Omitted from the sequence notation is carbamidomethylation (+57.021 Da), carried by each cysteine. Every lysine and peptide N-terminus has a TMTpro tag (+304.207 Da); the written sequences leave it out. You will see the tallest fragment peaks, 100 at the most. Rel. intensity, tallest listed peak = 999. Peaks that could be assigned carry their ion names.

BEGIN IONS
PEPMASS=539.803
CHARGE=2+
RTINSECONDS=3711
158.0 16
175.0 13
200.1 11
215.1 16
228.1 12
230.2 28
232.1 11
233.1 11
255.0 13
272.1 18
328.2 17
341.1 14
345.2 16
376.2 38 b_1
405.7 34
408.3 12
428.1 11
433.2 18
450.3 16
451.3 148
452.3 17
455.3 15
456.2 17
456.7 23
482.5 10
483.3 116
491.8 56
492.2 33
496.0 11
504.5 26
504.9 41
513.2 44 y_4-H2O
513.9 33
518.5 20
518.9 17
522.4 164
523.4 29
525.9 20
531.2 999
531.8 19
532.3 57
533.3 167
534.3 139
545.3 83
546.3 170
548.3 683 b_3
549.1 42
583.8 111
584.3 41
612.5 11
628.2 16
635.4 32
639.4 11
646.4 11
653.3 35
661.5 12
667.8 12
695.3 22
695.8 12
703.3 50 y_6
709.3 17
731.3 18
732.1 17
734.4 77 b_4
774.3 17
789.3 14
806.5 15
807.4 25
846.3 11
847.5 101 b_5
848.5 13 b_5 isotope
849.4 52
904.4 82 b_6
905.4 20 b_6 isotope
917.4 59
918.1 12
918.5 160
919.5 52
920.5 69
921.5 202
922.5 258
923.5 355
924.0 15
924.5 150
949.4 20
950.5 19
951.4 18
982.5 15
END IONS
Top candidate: AGDWLGR - 99%
Modifications: only the fixed ones
Elemental formula: C42[13C]7H76N12[15N]2O13
Monoisotopic mass: 1077.5892 Da
Explained intensity: 19%
Cleavages seen: 5 of 6
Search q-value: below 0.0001
From protein: Biotin-dependent 3-methylcrotonyl-coenzyme A carboxylase alpha1 subunit (KY5_2917, A0A291Q8X4)
Taxon: Streptomyces formicae
Measured neutral mass: 1077.591 Da

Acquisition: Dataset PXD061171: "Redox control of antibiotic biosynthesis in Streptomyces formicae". Organism of origin: Streptomyces formicae. Recorded for this sample: material: whole-cell biomass; medium: SFM agar; time: 5 days growth. Proteins were proteolysed with trypsin. Instrument: Orbitrap Eclipse; fragmentation: CID. Fragments were measured at unit resolution, so match them within 0.5 m/z.